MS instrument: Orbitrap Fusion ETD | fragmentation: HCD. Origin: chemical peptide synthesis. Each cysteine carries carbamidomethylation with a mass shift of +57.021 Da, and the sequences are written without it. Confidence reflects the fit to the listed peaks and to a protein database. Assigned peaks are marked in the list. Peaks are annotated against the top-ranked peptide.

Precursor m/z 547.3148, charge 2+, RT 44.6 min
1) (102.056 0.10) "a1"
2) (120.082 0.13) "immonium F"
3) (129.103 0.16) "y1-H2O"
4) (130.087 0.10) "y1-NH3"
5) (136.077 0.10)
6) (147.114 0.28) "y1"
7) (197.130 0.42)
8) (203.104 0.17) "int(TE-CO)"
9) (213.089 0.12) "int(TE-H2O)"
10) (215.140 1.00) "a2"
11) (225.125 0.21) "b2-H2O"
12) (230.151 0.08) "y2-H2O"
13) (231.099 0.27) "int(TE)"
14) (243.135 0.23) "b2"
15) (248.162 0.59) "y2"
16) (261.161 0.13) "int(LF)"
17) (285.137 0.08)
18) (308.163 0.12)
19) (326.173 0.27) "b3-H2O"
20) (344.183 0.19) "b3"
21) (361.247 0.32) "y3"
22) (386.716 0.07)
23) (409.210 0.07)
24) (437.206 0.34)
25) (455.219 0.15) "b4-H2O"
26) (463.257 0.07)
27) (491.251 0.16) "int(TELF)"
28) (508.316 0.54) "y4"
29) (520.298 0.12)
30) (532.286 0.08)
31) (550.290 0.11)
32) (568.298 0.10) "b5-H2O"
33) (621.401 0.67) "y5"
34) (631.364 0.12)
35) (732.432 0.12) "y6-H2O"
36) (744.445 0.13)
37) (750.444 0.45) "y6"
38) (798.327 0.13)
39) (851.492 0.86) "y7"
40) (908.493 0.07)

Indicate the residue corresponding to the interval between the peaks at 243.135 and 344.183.
Gap of 101.048 observed, consistent with residue mass 101.048 for threonine (T).

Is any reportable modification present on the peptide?
Nope.

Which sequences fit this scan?
ELTELFITK 0.99

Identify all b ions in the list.
b2 and b3.

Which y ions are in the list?
y1, y2, y3, y4, y5, y6 and y7.

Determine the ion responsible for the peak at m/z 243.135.
Ion b2 is the peak at m/z 243.135: the first 2 residues (EL), charge 1+.

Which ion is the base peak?
The peak at m/z 215.140 is a2: the first 2 residues (EL), charge 1+, minus CO.